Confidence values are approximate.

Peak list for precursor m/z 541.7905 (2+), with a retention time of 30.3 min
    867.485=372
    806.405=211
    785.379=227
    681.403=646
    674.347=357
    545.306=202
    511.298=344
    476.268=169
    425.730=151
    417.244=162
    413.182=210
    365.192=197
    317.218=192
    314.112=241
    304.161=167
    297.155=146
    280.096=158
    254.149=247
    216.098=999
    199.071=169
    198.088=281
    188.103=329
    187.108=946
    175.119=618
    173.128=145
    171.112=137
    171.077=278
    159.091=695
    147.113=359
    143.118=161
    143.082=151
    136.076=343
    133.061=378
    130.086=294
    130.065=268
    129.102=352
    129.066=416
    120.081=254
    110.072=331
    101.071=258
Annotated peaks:
216.098	b2
159.091	imm W
681.403	y7
867.485	y8
147.113	y1
129.102	y1-18
511.298	y5
110.072	imm H
188.103	a2
130.086	y1-17
198.088	b2-18
365.192	int GIGH
317.218	y3
199.071	b2-17
143.118	int GI-28
425.730	y8-17^2+
171.112	int GI
Assignment: TNWGIGHGIK
Match probability: 0.99
Close rivals: -
Formula: C49H75N15O13; Monoisotopic mass: 1081.5669 Da; Matched intensity: 48%; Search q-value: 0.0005; Residues the ladder does not order: T1-N2, G4-I5, G6-H7, G8-I9

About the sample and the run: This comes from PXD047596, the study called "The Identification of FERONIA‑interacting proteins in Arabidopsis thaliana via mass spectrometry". Species sampled: Arabidopsis thaliana. The digest was prepared with trypsin. The instrument in this experiment was Q Exactive HF-X; ions were fragmented by HCD.